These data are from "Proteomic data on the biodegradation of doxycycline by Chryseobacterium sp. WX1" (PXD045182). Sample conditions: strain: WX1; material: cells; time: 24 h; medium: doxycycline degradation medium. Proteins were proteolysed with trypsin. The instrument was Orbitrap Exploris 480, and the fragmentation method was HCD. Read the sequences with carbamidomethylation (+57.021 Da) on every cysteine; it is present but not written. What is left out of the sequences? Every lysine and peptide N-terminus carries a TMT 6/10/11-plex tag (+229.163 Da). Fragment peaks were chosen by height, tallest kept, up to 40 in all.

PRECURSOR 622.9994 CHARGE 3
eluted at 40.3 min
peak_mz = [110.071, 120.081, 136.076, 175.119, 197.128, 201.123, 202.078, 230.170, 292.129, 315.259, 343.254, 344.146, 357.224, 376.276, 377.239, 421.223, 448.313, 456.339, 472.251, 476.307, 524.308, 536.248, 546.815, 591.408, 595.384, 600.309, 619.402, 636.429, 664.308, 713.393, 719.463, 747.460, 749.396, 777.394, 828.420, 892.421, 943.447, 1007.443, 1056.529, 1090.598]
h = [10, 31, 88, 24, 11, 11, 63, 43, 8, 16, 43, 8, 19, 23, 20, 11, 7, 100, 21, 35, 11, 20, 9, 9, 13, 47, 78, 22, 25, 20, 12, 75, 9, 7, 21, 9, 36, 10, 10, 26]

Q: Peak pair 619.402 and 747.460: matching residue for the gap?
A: A residue mass of 128.059, that of glutamine (Q), matches the observed gap of 128.058.

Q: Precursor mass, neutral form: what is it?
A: Multiplying (m/z − 1.00728) by 3 gives a neutral mass of 1865.976 Da.

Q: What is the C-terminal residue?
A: R, arginine.

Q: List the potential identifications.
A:
- IIYQIDDIQDVM[+15.9949]R | 0.99

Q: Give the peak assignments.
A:
136.076  Imm-Y
175.119  y1
230.170  cleaved tag
292.129  internal-YQ
315.259  a1
343.254  b1
344.146  internal-IDD
357.224  y3-CH4SO
421.223  y3
456.339  b2
472.251  y4-CH4SO
536.248  y4
591.408  a3
600.309  y5-CH4SO
619.402  b3
664.308  y5
713.393  y6-CH4SO
719.463  a4
747.460  b4
777.394  y6
828.420  y7-CH4SO
892.421  y7
943.447  y8-CH4SO
1007.443  y8
1056.529  y9-CH4SO
1090.598  b7

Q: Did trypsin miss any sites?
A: No, none.

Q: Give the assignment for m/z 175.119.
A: m/z: 175.119 | Ion: y1 | Description: the last residue (R), charge 1+

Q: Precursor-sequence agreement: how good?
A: Calculation gives m/z 622.9993, hence an error of +0.2 ppm.